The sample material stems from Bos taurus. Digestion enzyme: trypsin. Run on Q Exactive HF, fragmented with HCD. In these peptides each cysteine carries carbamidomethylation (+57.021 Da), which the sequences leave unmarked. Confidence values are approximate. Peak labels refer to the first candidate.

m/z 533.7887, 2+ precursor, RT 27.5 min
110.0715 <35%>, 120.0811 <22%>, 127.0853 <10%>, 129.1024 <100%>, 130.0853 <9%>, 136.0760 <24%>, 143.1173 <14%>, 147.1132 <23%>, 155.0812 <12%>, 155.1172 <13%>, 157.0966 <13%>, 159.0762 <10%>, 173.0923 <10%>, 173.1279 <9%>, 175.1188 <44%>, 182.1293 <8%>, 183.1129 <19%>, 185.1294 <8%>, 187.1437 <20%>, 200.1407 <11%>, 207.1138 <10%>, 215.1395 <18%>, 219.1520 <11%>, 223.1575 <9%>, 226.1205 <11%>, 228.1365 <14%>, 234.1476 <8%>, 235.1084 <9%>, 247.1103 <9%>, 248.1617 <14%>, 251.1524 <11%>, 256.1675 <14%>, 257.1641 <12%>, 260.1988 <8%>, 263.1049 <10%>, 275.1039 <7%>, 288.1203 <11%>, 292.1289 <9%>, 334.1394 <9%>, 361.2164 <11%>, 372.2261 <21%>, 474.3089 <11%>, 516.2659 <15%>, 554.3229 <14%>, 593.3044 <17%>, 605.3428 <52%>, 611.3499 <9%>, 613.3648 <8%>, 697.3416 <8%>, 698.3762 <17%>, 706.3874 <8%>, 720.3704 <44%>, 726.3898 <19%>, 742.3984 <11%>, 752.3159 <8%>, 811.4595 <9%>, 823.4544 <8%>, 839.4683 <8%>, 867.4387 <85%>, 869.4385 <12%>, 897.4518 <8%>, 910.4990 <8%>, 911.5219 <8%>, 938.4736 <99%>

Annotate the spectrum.
175.1188 is y1, 361.2164 is y3, 474.3089 is y4, 605.3428 is y5, 720.3704 is y6, 867.4387 is y7, 938.4736 is y8, 200.1407 is b2, 257.1641 is y2-NH3, 182.1293 is b2-H2O, 183.1129 is b2-NH3, 334.1394 is int. AFD, 120.0811 is immonium F

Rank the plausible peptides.
KAFDMISVR - 99%

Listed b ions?
b2.

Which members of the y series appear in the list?
y1, y3, y4, y5, y6, y7 and y8.

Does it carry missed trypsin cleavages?
No cut occurred after K1, so the count is 1.

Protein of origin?
GIPC PDZ domain containing family member 1 (GIPC1, E1BJQ7), residues 216 to 224.